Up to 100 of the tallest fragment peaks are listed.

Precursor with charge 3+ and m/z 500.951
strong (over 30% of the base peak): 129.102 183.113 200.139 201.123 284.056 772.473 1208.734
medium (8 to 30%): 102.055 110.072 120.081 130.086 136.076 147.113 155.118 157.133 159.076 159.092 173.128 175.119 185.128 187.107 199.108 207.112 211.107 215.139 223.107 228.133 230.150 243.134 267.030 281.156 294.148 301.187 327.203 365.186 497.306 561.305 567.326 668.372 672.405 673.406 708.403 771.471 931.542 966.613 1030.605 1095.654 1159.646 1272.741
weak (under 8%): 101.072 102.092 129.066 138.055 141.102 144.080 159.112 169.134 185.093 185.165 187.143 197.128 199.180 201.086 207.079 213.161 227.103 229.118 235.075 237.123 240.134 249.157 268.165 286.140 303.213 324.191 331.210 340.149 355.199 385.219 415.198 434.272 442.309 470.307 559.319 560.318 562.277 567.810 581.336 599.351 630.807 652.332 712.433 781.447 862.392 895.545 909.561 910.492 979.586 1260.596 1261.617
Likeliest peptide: EVLEVRLTPVAM[Oxidation]K
How sure: 99%
Modifications: oxidation on M12 | Theoretical neutral mass: 1499.8382 Da | Bond coverage: 8 of 12 | Source protein: Delta(14)-sterol reductase LBR (lbr, A0A8M9PP65) | Position in protein: 117-129 | Organism: Danio rerio | Precursor neutral mass: 1499.831 Da | Residues the ladder does not order: E1-V2, R6-T8, P9-V10
What each peak is: {"102.055": "a1", "129.102": "y1-H2O", "130.086": "y1-NH3", "147.113": "y1", "201.123": "a2", "211.107": "b2-H2O", "229.118": "b2", "230.150": "y2-CH4SO", "249.157": "y5-CH4SO++", "268.165": "int. PVA", "281.156": "y5++", "294.148": "y2", "301.187": "y3-CH4SO", "324.191": "b3-H2O", "355.199": "b6-NH3++", "365.186": "y3", "385.219": "int. EVR", "415.198": "int. PVAM[Oxidation]", "470.307": "int. VRLT", "497.306": "y5-CH4SO", "560.318": "b10-NH3++", "561.305": "y5", "708.403": "b6-H2O", "931.542": "y8", "966.613": "y9-CH4SO", "1030.605": "y9", "1095.654": "y10-CH4SO", "1159.646": "y10", "1208.734": "y11-CH4SO", "1272.741": "y11"}

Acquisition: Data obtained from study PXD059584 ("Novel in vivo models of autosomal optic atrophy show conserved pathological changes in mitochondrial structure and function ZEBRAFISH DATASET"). Sample from Danio rerio. Sample details: material: larval heads. The digest was prepared with trypsin. These spectra were measured on Q Exactive. Multiply charged fragments may be listed at their singly charged m/z, since the data were charge-deconvoluted.